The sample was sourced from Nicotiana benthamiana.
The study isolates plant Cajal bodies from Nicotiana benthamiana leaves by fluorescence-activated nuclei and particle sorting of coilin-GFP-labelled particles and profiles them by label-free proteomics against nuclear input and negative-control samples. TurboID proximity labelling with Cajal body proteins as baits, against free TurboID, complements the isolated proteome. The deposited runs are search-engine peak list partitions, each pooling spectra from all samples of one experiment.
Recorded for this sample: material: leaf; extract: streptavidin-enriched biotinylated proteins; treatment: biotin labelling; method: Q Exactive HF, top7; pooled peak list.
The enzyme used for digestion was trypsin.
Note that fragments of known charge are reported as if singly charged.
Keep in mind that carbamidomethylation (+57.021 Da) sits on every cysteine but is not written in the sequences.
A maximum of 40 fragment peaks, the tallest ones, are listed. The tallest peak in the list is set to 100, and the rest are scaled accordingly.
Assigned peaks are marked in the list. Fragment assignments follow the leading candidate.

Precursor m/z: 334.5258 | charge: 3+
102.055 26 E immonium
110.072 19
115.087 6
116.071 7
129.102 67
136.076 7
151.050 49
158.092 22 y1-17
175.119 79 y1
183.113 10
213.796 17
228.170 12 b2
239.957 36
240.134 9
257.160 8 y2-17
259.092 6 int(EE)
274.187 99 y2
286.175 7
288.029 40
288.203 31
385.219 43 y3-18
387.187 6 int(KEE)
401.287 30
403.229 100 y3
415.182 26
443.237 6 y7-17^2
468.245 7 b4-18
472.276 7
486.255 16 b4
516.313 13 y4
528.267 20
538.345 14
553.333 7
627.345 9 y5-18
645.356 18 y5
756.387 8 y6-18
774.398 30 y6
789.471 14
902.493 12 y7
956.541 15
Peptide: VKEEIEVR
Est. probability: 0.99
Molecular formula: C43H76N12O15; Monoisotopic mass: 1000.5553 Da; Intensity explained: 54%; Backbone bonds with an ion: 7 of 7; Order taken from the database: none